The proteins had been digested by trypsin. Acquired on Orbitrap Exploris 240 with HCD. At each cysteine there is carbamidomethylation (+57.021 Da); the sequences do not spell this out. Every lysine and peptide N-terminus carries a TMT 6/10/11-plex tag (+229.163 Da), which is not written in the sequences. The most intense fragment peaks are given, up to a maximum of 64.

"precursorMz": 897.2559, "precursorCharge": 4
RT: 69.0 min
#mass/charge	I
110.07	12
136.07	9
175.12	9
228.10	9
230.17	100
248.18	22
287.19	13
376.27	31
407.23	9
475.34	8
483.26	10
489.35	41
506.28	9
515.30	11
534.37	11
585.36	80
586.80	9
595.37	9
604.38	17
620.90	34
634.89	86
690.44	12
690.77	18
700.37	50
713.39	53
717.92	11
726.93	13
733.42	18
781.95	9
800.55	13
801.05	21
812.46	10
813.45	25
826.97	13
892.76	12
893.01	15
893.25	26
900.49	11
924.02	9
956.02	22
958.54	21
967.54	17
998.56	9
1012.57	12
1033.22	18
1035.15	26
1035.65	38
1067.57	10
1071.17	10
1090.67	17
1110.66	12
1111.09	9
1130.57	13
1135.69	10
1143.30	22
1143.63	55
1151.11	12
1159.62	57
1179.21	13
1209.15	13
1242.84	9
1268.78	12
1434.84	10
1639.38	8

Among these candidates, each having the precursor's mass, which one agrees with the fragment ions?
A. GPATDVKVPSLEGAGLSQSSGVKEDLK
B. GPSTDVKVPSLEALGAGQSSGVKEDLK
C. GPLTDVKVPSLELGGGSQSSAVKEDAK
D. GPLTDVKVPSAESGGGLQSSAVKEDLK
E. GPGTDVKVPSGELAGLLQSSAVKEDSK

GPLTDVKVPSAESGGGLQSSAVKEDLK, option D.

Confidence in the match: 99%
Fragment annotation: 230.17 = tag ion, 287.19 = b1, 376.27 = y1, 489.35 = y2, 585.36 = b7^2, 595.37 = y6^2, 604.38 = y3, 634.89 = b8^2, 713.39 = b5, 717.92 = y9^2, 726.93 = b10^2, 733.42 = y4, 781.95 = y10^2, 812.46 = b6, 826.97 = b12^2, 892.76 = precursor-H2O^4, 893.01 = precursor-NH3^4, 893.25 = precursor-NH3^4 iso1, 924.02 = y14^2, 956.02 = b16^2, 958.54 = y22^3, 967.54 = y15^2, 1033.22 = b25^3, 1067.57 = y17^2, 1090.67 = y5, 1111.09 = y18^2, 1151.11 = y19-NH3^2, 1159.62 = y19^2, 1209.15 = y20^2, 1268.78 = b8, 1434.84 = y9